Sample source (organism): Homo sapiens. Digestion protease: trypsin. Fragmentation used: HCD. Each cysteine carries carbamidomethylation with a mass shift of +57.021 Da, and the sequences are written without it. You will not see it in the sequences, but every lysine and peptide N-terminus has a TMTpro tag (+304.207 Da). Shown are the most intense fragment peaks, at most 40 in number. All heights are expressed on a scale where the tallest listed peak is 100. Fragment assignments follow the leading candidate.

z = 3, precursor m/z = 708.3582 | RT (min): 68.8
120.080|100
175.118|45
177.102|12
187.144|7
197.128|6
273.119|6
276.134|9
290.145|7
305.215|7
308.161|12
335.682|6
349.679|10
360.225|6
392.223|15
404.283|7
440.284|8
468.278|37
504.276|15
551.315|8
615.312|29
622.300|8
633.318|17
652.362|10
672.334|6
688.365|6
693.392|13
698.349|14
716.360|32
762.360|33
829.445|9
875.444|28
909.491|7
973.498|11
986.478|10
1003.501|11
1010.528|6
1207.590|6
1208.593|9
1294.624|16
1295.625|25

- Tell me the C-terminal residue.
  That is arginine (R).

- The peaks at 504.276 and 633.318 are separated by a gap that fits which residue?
  The peaks are 129.042 apart, matching glutamate (E) with residue mass 129.043.

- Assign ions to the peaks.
  - Imm-F, 120.080
- y1, 175.118
- y2-NH3, 273.119
- internal-FQ, 276.134
- y2, 290.145
- whole tag, 305.215
- y5-H2O 2+, 308.161
- a1, 440.284
- b1, 468.278
- y4, 504.276
- b2-CH4SO, 551.315
- b2, 615.312
- y5, 633.318
- b3-CH4SO, 652.362
- a3, 688.365
- b3-H2O, 698.349
- b3, 716.360
- y6, 762.360
- b4, 829.445
- y7, 875.444
- b6-CH4SO, 909.491
- b6, 973.498
- y8-NH3, 986.478
- y8, 1003.501
- y10, 1207.590
- y10 iso1, 1208.593
- y11, 1294.624
- y11 iso1, 1295.625

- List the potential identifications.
  #1 YM[+15.9949]TISGFQIEETIDR (0.99)